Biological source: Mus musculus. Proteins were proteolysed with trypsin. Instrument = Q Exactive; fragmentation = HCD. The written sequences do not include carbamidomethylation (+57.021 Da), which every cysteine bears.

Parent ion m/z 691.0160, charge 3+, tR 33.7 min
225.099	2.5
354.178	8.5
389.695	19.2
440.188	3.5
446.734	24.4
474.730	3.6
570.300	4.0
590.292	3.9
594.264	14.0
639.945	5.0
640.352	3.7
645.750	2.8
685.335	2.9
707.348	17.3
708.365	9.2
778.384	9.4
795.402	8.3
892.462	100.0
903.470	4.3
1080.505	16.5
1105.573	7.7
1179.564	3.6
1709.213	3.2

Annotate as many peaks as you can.
y4	708.365
y5 +S	795.402
y6 +P	892.462
y6(2+)	446.734
y8 +NV	1105.573
b2 +HS	225.099
b5 +AGS	440.188
b7 +PG	594.264
b8 +I	707.348
b8(2+)	354.178
b9 +A	778.384
b9(2+)	389.695
b12 +STN	1080.505
b13 +V	1179.564
b13(2+)	590.292
b11-H2O(2+)	474.730
parent-NH3(3+)	685.335

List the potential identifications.
1. HSAGSPGIASTNVPSYQK[GG]R 99%

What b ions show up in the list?
b2, b5, b7, b8, b9, b12 and b13.

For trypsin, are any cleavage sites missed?
No.

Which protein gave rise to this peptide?
Myotubularin-related protein 13 (Sbf2, E9PXF8), residues 1706 to 1724.

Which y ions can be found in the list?
y4, y5, y6 and y8.